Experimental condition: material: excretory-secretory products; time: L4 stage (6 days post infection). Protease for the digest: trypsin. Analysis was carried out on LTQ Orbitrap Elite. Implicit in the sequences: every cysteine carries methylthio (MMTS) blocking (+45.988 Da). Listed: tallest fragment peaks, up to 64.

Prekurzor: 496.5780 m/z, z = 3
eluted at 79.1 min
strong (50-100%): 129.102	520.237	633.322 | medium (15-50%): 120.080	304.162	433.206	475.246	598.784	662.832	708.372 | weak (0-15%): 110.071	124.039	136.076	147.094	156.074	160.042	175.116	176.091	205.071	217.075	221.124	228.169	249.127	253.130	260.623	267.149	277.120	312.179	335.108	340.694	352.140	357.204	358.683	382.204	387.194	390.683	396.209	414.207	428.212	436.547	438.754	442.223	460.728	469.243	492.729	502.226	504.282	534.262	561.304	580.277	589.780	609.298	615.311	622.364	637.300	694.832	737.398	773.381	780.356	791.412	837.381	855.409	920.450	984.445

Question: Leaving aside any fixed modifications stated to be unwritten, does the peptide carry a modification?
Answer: Yes. Modification(s): oxidation on M7.

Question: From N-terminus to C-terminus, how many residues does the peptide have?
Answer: It contains 12 residues.

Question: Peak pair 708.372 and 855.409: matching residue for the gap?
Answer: With a residue mass of 147.035, methionine (M) with oxidation matches the gap of 147.037.

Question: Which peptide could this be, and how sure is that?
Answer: VKEFFGM[+15.9949]LSEER - 99%

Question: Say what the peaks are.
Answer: 304.16 -> y2 | 433.21 -> y3 | 520.24 -> y4 | 260.62 -> y4 2+ | 633.32 -> y5 | 780.36 -> y6 | 390.68 -> y6 2+ | 837.38 -> y7 | 984.45 -> y8 | 492.73 -> y8 2+ | 694.83 -> y11 2+ | 228.17 -> b2 | 504.28 -> b4 | 708.37 -> b6 | 855.41 -> b7 | 428.21 -> b7 2+ | 502.23 -> y4-H2O | 615.31 -> y5-H2O | 358.68 -> y6-CH4SO 2+ | 773.38 -> y7-CH4SO | 920.45 -> y8-CH4SO | 460.73 -> y8-CH4SO 2+ | 662.83 -> y11-CH4SO 2+ | 791.41 -> b7-CH4SO | 475.25 -> parent-CH4SO 3+ | 277.12 -> int. EF | 120.08 -> immonium F

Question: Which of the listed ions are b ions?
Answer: b2, b4, b6 and b7.